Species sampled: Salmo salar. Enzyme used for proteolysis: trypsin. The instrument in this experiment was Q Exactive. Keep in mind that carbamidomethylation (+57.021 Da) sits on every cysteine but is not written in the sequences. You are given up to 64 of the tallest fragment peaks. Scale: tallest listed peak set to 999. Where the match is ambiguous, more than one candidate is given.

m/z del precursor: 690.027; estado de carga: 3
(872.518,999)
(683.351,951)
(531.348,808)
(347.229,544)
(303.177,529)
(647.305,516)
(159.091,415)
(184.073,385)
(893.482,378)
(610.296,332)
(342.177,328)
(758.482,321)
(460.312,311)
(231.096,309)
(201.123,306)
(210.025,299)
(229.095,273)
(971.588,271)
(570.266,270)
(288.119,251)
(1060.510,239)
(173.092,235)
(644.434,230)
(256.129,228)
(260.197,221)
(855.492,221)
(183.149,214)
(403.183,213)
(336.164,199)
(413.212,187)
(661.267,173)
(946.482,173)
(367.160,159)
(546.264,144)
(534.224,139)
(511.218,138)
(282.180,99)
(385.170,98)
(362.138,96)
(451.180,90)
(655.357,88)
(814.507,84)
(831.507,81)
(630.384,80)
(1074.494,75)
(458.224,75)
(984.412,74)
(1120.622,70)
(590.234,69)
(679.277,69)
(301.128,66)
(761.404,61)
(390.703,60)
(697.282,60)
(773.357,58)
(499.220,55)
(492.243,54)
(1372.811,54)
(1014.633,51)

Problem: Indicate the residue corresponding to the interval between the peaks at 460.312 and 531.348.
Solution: Spacing 71.036 -> alanine (A), residue mass 71.037.

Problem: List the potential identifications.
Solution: ATTEMYTADLVNNIALSLK (prob. 99%)

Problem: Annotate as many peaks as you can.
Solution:
- b2, 173.09
- b3-H2O, 256.13
- y2, 260.20
- internal-TAD, 288.12
- internal-NNI, 342.18
- y3, 347.23
- internal-TEM, 362.14
- b4-H2O, 385.17
- b4, 403.18
- internal-NNIA, 413.21
- internal-YTAD, 451.18
- y4, 460.31
- y5, 531.35
- b5, 534.22
- y6, 644.43
- b6-H2O, 679.28
- b6, 697.28
- y7, 758.48
- y8-NH3, 855.49
- y8, 872.52
- y9, 971.59

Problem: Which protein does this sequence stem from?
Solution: Apolipoprotein B-100 (apoba, A0A1S3SQ44), residues 2792 to 2810.

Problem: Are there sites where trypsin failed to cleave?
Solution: No.

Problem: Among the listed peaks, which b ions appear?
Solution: b2, b4, b5 and b6.